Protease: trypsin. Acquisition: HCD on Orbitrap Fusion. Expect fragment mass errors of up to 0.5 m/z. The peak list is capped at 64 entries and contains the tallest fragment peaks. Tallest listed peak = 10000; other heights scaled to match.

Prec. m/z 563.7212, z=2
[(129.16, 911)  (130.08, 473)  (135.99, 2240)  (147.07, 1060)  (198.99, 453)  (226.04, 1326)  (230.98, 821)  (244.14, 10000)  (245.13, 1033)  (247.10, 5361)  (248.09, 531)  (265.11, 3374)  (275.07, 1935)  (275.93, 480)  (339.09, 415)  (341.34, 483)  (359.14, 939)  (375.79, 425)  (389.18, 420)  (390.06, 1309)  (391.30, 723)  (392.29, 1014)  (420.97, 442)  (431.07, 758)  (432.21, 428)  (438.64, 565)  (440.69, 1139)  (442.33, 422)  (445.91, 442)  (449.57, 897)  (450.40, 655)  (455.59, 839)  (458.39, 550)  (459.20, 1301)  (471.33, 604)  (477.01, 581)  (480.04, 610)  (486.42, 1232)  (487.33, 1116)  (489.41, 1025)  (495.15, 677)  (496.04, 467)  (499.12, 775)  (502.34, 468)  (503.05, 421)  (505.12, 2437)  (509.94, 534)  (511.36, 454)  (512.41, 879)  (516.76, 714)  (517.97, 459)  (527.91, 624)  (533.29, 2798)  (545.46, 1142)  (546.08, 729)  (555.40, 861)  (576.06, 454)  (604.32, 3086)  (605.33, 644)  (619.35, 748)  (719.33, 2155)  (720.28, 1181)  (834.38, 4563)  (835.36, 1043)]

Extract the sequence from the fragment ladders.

Precursor record: m/z 563.7212 | charge 2+ | neutral mass 1125.428 Da.

Here is the y series, read from the C-terminus and starting from water plus a proton (19.018):
y1 147.07: +128.05 = K/Q
y2 244.14: +97.07 = P
y3 359.14: +115.00 = D
y? 533.29: +174.15 = maybe S + S
y? 604.32: +71.03 = A
y? 719.33: +115.01 = D
y? 834.38: +115.05 = D
Remaining mass between the last y ion and MH+: 292.06 = perhaps E + Y (order unknown)

Combined: {292.06}DDA{174.15}DP(K/Q). These steps give only the mass of each gap.

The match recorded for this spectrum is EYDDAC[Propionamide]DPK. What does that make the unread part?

292.06 = EY (calculated 292.106)
174.15 = C[Propionamide] (calculated 174.046)
The whole peptide comes to 1125.428 Da, against 1125.428 measured.

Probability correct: 90%
Peaks accounted for: y1-H2O at 129.16; imm. Y at 135.99; y1 at 147.07; y2 at 244.14; a2 at 265.11; b2-H2O at 275.07; y3 at 359.14; b3-H2O at 390.06; a4 at 495.15; b4-H2O at 505.12; y4 at 533.29; y5 at 604.32; y5 13C at 605.33; y6 at 719.33; y6 13C at 720.28; y7 at 834.38; y7 13C at 835.36